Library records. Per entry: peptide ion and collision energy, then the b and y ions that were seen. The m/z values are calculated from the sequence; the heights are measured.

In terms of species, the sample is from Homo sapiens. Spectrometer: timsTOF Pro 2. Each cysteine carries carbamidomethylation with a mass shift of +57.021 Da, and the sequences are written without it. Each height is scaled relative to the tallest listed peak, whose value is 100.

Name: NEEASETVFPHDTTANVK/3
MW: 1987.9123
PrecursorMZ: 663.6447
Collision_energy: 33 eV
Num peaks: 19
244.093 25 b2
360.224 46 y3
373.135 57 b3
444.173 17 b4
491.751 45 y9 2+
531.205 15 b5
565.285 100 y10 2+
614.820 58 y11 2+
633.357 46 y6
660.247 18 b6
665.344 53 y12 2+
729.865 44 y13 2+
748.384 42 y7
773.381 48 y14 2+
808.899 56 y15 2+
873.421 50 y16 2+
885.442 39 y8
982.495 67 y9
1129.564 15 y10

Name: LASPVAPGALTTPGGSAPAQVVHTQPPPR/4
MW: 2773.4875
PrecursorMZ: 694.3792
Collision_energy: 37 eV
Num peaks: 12
369.213 67 b4
466.277 30 y4
468.282 36 b5
539.319 50 b6
636.372 48 b7
663.867 67 y12 2+
799.924 81 y16 2+
832.442 100 y7
931.511 53 y8
1030.579 27 y9
1079.609 30 b12
1229.675 55 y11

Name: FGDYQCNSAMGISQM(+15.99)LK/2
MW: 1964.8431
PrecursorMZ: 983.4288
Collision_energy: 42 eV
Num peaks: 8
407.232 100 y3
611.246 71 b5
622.323 65 y5
735.407 59 y6
792.428 64 y7
885.320 43 b7
923.469 6 y8
1043.389 78 b9

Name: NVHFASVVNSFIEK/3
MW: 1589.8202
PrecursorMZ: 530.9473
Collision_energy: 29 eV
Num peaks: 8
351.178 48 b3
389.239 100 y3
569.283 93 b5
737.383 52 y6
755.383 48 b7
836.451 74 y7
968.495 38 b9
1055.527 85 b10

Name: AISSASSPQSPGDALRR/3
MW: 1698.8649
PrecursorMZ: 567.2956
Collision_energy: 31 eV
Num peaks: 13
272.160 34 b3
500.270 32 y9 2+
515.341 33 y4
548.797 32 y10 2+
592.313 33 y11 2+
635.829 26 y12 2+
671.347 30 y13 2+
714.863 59 y14 2+
758.379 100 y15 2+
784.442 18 y7
814.921 29 y16 2+
871.474 22 y8
1096.586 17 y10